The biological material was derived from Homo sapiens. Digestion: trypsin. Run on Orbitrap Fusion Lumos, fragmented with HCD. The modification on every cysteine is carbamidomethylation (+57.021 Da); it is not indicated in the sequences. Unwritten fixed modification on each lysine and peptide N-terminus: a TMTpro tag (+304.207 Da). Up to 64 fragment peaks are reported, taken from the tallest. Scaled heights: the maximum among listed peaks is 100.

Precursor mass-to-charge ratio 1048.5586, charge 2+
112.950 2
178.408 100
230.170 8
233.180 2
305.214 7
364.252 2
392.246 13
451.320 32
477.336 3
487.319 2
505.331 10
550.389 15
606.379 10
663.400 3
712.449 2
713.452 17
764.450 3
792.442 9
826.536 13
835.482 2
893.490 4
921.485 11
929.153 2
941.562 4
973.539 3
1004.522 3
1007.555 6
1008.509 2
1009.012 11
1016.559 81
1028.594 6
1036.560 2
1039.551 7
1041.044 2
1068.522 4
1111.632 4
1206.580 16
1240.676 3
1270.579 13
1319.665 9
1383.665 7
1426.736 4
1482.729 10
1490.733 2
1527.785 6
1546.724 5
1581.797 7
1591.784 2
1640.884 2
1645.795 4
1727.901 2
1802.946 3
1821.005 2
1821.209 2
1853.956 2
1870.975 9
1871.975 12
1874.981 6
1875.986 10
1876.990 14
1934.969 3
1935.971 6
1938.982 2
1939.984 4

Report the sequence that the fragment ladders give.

Precursor m/z 1048.5586, charge 2+, neutral mass 2095.103 Da.

y series read C-terminus first; origin at water plus a proton (19.018):
y1 451.320: +432.302 = K(+304.21)
y2 550.389: +99.069 = V
y3 713.452: +163.063 = Y
y4 826.536: +113.084 = L/I
y5 941.562: +115.026 = D
y6 1028.594: +87.032 = S
y? 1490.733: +462.139 = a gap, left open
y? 1591.784: +101.051 = T
Remaining mass between the last y ion and MH+: 504.33 = a gap (could be L/I + S, or T + V, after taking off the terminal +304.21, in either order)

The b ladder begins at 1.007 (a proton) and is read from the N-terminus:
b1 392.246: +391.239 = S with the terminal +304.21
b2 505.331: +113.085 = L/I
b3 606.379: +101.048 = T
b4 663.400: +57.021 = G
b5 792.442: +129.042 = E
b6 921.485: +129.043 = E
b7 1068.522: +147.037 = M(+15.99)
b9 1270.579: +202.057 = a gap (could be D + S, in either order)
b10 1383.665: +113.086 = L/I
b11 1546.724: +163.059 = Y
b12 1645.795: +99.071 = V
Whole peptide (MH+, less water) minus the last b ion: 432.30 = K(+304.21)

Calculated mass 2095.100 Da; matched peptide SITGEEM[Oxidation]SDIYVK. Caveat: nothing in these steps tells L from I.

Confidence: near certain
Ions assigned: tag ion = 305.214, a1 = 364.252, b1 = 392.246, y1 = 451.320, a2 = 477.336, b2-H2O = 487.319, b2 = 505.331, y2 = 550.389, b3 = 606.379, b4 = 663.400, y3 = 713.452, a5 = 764.450, b5 = 792.442, y4 = 826.536, a6 = 893.490, b6 = 921.485, y5 = 941.562, b7-CH4SO = 1004.522, p-CH4SO²⁺ = 1016.559, y6 = 1028.594, p-H2O²⁺ = 1039.551, b7 = 1068.522, y7-CH4SO = 1111.632, b9-CH4SO = 1206.580, y8-CH4SO = 1240.676, b9 = 1270.579, b10-CH4SO = 1319.665, b10 = 1383.665, y10-CH4SO = 1426.736, b11-CH4SO = 1482.729, y10 = 1490.733, y11-CH4SO = 1527.785, b11 = 1546.724, b12-CH4SO = 1581.797, y11 = 1591.784, b12 = 1645.795